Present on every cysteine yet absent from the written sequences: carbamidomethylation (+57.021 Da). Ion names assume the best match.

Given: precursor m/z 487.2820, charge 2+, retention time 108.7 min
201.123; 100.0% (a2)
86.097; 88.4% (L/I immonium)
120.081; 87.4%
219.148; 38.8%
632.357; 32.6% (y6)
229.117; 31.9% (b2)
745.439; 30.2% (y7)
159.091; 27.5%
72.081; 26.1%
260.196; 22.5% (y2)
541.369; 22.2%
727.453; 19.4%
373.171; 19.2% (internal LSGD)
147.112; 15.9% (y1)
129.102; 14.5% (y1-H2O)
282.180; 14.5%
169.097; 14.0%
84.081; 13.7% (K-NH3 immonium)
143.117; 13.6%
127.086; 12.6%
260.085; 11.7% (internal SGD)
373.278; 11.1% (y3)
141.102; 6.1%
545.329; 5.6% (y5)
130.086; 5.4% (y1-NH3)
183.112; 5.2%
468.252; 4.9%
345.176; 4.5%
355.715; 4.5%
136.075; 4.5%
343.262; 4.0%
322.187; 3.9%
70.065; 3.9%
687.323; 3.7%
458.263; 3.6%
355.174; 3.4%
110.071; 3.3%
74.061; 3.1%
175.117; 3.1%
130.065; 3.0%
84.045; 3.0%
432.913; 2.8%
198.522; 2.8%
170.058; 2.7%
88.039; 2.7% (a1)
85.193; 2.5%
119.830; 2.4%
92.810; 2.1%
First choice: DLLSGDILK
Estimated confidence: firm
Other candidates: none close
Modifications: none; Calculated mass: 972.5492 Da; Share of listed intensity explained: 53%; Bonds covered: 6 of 8; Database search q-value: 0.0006; Observed mass: 972.549 Da; Residues whose order the peaks leave open: D1-L2, G5-D6

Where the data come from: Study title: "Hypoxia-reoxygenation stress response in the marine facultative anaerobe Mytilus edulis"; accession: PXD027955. The sample is from Mytilus edulis. Conditions of this sample: material: digestive gland mitochondria; extract: phosphoprotein enrichment; treatment: normoxic control. Proteolytic enzyme: trypsin. What were the spectra measured on? Q Exactive.